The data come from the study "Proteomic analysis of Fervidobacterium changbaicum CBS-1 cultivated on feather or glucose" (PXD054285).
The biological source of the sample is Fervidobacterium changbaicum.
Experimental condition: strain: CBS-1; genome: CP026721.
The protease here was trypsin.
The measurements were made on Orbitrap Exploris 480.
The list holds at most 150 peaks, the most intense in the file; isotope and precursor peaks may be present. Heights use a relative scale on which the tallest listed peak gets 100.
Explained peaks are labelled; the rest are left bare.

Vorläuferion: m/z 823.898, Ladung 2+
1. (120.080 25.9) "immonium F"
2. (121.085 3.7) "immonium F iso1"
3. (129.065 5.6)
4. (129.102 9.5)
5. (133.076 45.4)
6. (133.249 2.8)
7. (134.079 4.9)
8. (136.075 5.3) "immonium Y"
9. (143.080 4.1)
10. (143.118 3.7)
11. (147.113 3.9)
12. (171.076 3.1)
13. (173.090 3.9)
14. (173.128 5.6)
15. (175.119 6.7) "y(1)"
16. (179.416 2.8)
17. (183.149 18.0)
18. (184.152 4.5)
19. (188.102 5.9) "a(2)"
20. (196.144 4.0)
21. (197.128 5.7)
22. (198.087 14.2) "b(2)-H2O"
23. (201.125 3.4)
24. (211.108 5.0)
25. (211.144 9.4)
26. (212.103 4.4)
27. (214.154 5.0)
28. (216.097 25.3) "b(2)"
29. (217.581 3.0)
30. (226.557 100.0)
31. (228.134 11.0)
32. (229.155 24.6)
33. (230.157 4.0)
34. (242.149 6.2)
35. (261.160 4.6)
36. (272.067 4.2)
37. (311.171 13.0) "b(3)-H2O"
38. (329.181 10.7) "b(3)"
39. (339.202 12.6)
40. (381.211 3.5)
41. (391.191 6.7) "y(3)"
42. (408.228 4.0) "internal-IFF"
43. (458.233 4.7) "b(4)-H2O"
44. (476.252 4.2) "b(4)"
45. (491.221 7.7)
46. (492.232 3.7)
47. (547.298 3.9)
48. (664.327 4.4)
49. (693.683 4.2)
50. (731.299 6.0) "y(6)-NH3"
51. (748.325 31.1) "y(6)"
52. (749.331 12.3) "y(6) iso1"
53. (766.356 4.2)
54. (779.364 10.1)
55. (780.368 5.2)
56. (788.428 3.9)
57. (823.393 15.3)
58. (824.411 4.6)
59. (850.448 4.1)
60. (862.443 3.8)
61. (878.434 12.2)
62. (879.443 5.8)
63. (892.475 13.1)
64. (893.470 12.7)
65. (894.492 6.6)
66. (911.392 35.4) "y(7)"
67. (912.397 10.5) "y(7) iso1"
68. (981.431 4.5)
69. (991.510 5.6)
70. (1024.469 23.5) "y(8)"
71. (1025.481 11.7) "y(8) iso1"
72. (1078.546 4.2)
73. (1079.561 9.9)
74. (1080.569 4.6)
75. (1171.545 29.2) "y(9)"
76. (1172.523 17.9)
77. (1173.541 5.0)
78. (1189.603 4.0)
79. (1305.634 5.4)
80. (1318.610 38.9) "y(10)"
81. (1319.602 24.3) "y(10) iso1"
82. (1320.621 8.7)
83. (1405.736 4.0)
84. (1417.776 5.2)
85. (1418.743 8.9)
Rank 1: NTIFFLYPMESER
Estimated probability: 0.99
Modifications: none | Theoretical neutral mass: 1645.7810 Da | Matched intensity: 39% | Cleavages seen: 8 of 12 | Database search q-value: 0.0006 | Protein: AAA family ATPase (CBS1_05155, A0ABX5QRX4) | Taxon: Fervidobacterium changbaicum | Neutral mass: 1645.781 Da | Residues whose order the peaks leave open: N1-T2, P8-E10, S11-E12